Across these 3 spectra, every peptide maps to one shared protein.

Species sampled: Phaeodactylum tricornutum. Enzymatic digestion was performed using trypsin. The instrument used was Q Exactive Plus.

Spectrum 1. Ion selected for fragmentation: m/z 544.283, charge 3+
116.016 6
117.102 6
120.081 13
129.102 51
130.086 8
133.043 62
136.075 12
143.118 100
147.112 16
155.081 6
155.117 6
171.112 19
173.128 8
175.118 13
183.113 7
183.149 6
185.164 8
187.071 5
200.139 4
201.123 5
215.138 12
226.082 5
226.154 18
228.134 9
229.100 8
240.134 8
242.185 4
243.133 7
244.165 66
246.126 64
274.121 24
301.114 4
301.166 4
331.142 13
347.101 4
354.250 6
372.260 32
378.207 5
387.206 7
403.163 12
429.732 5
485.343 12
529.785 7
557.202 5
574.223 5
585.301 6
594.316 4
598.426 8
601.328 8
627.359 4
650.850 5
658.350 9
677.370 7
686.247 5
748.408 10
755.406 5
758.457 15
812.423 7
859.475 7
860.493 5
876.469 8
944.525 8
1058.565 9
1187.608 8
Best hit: GLC[+57.0215]LENGEC[+57.0215]LIKPK
Probability: 99%
Alternatives: none close
Peaks accounted for: y_1 = 147.11, y_2 = 244.17, y_3 = 372.26, y_4 = 485.34, y_5 = 598.43, y_6 = 758.46, y_8 = 944.53, y_9 = 1058.57, y_9++ = 529.79, y_10 = 1187.61, y_11++ = 650.85, b_2 = 171.11, b_3 = 331.14, y_1-H2O = 129.10, y_1-NH3 = 130.09, y_2-H2O = 226.15, y_3-H2O = 354.25, y_10-H2O++ = 585.30, a_2 = 143.12, ENG internal = 301.11, GEC[+57.0215] internal = 347.10, LC[+57.0215]L internal = 387.21, C[+57.0215]LE internal = 403.16, imm C(cam) = 133.04

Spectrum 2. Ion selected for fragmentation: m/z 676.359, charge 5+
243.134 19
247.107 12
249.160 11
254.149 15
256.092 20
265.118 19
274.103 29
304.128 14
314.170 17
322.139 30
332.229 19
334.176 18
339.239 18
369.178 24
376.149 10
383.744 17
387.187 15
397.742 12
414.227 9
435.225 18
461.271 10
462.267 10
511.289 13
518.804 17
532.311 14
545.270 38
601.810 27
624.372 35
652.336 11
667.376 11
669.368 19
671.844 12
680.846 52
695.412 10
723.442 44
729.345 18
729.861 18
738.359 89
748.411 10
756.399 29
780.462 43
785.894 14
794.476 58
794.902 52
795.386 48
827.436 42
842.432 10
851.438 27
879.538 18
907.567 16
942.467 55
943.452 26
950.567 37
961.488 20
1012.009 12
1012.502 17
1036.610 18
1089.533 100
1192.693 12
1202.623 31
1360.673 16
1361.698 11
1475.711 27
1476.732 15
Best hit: GVPLKGDIVAIEYTGYLIDGTIFDASHAEGKK
Probability: 99%
Alternatives: none close
Peaks accounted for: y_3 = 332.23, y_4 = 461.27, y_5 = 532.31, y_6 = 669.37, y_7 = 756.40, y_8 = 827.44, y_9 = 942.47, y_10 = 1089.53, y_10++ = 545.27, y_11 = 1202.62, y_11++ = 601.81, y_12++ = 652.34, y_12+++ = 435.23, y_13 = 1360.67, y_13++ = 680.85, y_14 = 1475.71, y_14++ = 738.36, y_15++ = 794.90, y_16++ = 851.44, y_18++ = 961.49, y_19++ = 1012.01, b_3 = 254.15, b_7 = 667.38, b_8 = 780.46, b_9 = 879.54, b_10 = 950.57, b_12 = 1192.69, y_13-H2O++ = 671.84, y_15-H2O++ = 785.89, y_16-H2O++ = 842.43, b_15-H2O++ = 748.41, IE internal = 243.13, YT-H2O internal = 247.11, DGT-H2O internal = 256.09, YT internal = 265.12, DGT internal = 274.10, YTG-H2O internal = 304.13, AIE internal = 314.17, YTG internal = 322.14, GYL internal = 334.18, PLK internal = 339.24, IDGT internal = 387.19, PLKGD internal = 511.29, PLKGDI internal = 624.37

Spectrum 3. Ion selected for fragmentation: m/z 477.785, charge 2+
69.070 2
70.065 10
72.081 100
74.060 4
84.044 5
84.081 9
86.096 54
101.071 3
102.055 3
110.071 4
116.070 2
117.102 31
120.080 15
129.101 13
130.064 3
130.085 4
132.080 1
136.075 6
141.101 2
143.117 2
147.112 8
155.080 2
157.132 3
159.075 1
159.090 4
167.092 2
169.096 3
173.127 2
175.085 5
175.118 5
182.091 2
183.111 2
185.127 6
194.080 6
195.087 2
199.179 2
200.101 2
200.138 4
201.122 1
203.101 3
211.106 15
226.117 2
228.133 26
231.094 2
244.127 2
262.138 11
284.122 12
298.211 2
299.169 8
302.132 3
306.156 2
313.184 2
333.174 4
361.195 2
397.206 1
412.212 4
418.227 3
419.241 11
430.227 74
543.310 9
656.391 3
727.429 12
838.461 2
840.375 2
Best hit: VQAIIPADK
Probability: 99%
Alternatives: none close
Peaks accounted for: y_1 = 147.11, y_2 = 262.14, y_3 = 333.17, y_4 = 430.23, y_5 = 543.31, y_6 = 656.39, y_7 = 727.43, b_2 = 228.13, b_3 = 299.17, y_1-H2O = 129.10, y_1-NH3 = 130.09, y_2-H2O = 244.13, y_4-H2O = 412.21, y_8-NH3 = 838.46, y_8-H2O++ = 419.24, b_2-NH3 = 211.11, a_2 = 200.14, PA-CO internal = 141.10, AI-CO internal = 157.13, PA internal = 169.10, AI internal = 185.13, QA internal = 200.10, PAD internal = 284.12, AII internal = 298.21, QAI internal = 313.18, IPAD internal = 397.21, imm P = 70.07, imm V = 72.08, imm Q-NH3 = 84.04, imm K-NH3 = 84.08, imm L/I = 86.10, imm Q = 101.07

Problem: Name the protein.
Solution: peptidylprolyl isomerase (PTTT1_LOCUS37537, A0A8J9X628).

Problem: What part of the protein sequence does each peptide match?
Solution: GVPLKGDIVAIEYTGYLIDGTIFDASHAEGKK (18-49), VQAIIPADK (78-86), GLCLENGECLIKPK (92-105).

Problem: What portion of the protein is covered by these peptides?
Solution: 48% coverage, from 55 of 114 residues.